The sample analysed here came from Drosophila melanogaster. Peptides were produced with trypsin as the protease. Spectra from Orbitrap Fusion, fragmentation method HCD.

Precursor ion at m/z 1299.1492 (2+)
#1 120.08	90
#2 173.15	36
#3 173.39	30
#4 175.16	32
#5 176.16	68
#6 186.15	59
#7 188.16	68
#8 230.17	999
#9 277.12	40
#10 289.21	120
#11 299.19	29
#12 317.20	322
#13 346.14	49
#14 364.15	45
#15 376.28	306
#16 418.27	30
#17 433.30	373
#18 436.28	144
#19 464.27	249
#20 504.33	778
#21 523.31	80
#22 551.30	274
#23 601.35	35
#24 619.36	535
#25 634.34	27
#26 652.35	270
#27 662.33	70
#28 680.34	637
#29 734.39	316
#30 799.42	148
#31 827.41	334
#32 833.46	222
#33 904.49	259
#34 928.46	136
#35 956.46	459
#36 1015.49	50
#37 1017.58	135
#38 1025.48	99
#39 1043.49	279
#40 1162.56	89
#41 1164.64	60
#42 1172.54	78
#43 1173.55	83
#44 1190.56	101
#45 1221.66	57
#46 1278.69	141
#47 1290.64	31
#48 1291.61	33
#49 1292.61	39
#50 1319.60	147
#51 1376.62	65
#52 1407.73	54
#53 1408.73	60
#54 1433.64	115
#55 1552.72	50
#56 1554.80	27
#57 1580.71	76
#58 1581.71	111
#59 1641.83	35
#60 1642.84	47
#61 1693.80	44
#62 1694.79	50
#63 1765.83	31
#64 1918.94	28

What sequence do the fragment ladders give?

For precursor m/z 1299.1492 and charge 2+: neutral mass 2596.284 Da.

Stepping through the y ions from the C-terminus, beginning from water plus a proton (19.018):
y1 376.28: +357.26 = K(+229.16)
y2 433.30: +57.02 = G
y3 504.33: +71.03 = A
y4 619.36: +115.03 = D
y5 734.39: +115.03 = D
y6 833.46: +99.07 = V
y7 904.49: +71.03 = A
y8 1017.58: +113.09 = L/I
y9 1164.64: +147.06 = F
y10 1221.66: +57.02 = G
y11 1278.69: +57.03 = G
y12 1407.73: +129.04 = E
y13 1554.80: +147.07 = F
y14 1641.83: +87.03 = S
Subtracting the last y ion from MH+: 955.46 = a gap, left open

b ladder (N-terminus first), start = proton (1.007):
b1 317.20: +316.19 = S with the terminal +229.16
b2 464.27: +147.07 = F
b3 551.30: +87.03 = S
b4 680.34: +129.04 = E
b5 827.41: +147.07 = F
b6 956.46: +129.05 = E
b7 1043.49: +87.03 = S
b8 1190.56: +147.07 = F
b9 1319.60: +129.04 = E
b10 1376.62: +57.02 = G
b11 1433.64: +57.02 = G
b12 1580.71: +147.07 = F
b13 1693.80: +113.09 = L/I

This spectrum was matched to [+229.1629]-SFSEFESFEGGFLAVDDAGK[+229.1629], which has a computed mass of 2596.274 Da. Caveat: nothing in these steps tells L from I.

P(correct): 99%
Fragment ions:
- 230.17: whole tag
- 504.33: y3
- 680.34: b4
- 619.36: y4
- 956.46: b6
- 433.30: y2
- 827.41: b5
- 317.20: b1
- 734.39: y5
- 376.28: y1
- 1043.49: b7
- 551.30: b3
- 652.35: a4
- 904.49: y7
- 464.27: b2
- 833.46: y6
- 799.42: a5
- 1319.60: b9
- 436.28: a2
- 1278.69: y11
- 928.46: a6
- 1017.58: y8
- 289.21: a1
- 1433.64: b11
- 1581.71: b12 iso1
- 1190.56: b8
- 1025.48: b7-H2O
- 120.08: immonium F
- 1162.56: a8
- 1173.55: b8-H2O iso1
- 523.31: a3
- 1172.54: b8-H2O
- 1580.71: b12
- 662.33: b4-H2O
- 1376.62: b10
- 1408.73: y12 iso1
- 1164.64: y9
- 1221.66: y10
- 1407.73: y12
- 1552.72: a12
- 1694.79: b13 iso1
- 1015.49: a7
- 346.14: int FSE-H2O
- 1642.84: y14 iso1
- 364.15: int FSE
- 1693.80: b13
- 277.12: int EF
- 1292.61: a9 iso1
- 1641.83: y14
- 601.35: y4-H2O
- 1291.61: a9
- 1290.64: parent-NH3 2+
- 1554.80: y13